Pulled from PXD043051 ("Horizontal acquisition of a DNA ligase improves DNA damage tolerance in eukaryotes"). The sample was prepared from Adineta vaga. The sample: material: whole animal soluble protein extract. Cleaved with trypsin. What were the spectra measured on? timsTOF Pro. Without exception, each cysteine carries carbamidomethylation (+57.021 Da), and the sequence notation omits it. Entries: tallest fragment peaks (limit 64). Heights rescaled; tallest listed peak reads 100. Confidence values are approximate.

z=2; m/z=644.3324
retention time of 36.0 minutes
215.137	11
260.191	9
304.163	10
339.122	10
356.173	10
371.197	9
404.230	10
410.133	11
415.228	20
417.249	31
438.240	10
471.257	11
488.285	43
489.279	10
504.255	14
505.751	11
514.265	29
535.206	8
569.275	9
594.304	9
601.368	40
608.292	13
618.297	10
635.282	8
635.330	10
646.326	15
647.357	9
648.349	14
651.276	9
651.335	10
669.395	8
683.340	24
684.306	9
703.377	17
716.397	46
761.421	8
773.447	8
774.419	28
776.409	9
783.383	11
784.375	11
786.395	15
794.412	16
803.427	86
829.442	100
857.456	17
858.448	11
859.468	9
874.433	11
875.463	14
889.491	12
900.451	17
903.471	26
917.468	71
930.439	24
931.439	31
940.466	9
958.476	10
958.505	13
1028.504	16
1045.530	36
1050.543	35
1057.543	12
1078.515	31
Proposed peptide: EIQNSDLALER
ID confidence: 0.99
Error: +2.8 ppm | Bonds covered: 8 of 10 | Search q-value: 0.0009 | Observed mass: 1286.650 Da | Order not fixed by the main ion series: E1-I2, E10-R11
Ion assignments: 215.137 [a2+] | 304.163 [y2+] | 371.197 [b3+] | 417.249 [y3+] | 471.257 [y4-NH3+] | 488.285 [y4+] | 514.265 [y9-H2O++] | 601.368 [y5+] | 635.330 [precursor-H2O++] | 716.397 [y6+] | 786.395 [y7-NH3+] | 803.427 [y7+] | 900.451 [y8-NH3+] | 917.468 [y8+] | 1028.504 [y9-NH3+] | 1045.530 [y9+]